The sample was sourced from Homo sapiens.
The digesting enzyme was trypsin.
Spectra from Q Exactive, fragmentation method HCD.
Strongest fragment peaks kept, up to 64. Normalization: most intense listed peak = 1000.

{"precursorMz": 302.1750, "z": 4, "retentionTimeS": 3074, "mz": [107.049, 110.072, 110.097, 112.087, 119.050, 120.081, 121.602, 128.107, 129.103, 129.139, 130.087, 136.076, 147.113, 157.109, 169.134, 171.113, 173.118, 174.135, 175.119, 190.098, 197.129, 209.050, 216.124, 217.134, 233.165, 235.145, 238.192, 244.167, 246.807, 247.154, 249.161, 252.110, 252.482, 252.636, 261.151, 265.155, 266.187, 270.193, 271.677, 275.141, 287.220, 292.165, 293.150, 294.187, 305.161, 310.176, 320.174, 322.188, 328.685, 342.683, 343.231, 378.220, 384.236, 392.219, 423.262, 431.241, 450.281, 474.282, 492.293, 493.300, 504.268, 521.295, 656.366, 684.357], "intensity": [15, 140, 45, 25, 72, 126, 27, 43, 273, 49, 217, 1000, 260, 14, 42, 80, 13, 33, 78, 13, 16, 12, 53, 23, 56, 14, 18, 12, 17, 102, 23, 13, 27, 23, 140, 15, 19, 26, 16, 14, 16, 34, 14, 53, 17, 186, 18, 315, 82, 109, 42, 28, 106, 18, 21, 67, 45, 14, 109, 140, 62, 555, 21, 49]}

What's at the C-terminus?
It is lysine (K).

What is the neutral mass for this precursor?
1204.671 Da, i.e. (m/z − 1.00728) × 4.

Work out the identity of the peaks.
110.072: immonium H | 112.087: immonium R-17 | 129.103: y1-18 | 130.087: y1-17 | 136.076: immonium Y | 147.113: y1 | 252.110: internal NH | 252.636: b4-17(2+) | 261.151: b4(2+) | 270.193: b2 | 292.165: y2-18 | 293.150: y2-17 | 310.176: y2 | 342.683: b5(2+) | 384.236: b3 | 392.219: b6(2+) | 423.262: y3 | 493.300: a4 | 504.268: b4-17 | 521.295: b4 | 656.366: a5 | 684.357: b5

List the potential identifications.
#1 RLNHYVLYK (almost certain)